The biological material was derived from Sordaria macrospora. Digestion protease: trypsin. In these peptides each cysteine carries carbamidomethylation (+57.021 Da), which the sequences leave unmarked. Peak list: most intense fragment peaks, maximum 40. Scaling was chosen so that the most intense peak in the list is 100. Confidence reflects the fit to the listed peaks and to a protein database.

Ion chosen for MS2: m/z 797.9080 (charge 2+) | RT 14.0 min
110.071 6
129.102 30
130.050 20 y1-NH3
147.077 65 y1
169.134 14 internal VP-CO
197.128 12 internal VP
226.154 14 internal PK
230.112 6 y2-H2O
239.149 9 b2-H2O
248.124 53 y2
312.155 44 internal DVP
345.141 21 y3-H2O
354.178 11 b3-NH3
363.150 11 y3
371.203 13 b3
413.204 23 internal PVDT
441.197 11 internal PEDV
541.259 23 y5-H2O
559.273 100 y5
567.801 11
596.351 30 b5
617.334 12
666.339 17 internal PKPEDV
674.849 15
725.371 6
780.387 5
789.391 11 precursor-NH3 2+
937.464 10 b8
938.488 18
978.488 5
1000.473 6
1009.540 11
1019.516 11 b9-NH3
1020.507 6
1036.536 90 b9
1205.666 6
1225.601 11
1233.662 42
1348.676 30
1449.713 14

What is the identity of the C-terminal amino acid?
Q, that is, glutamine.

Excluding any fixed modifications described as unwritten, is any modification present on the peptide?
None to report.

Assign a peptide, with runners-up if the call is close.
1) KQNPKPEDVPVDTQ: 0.99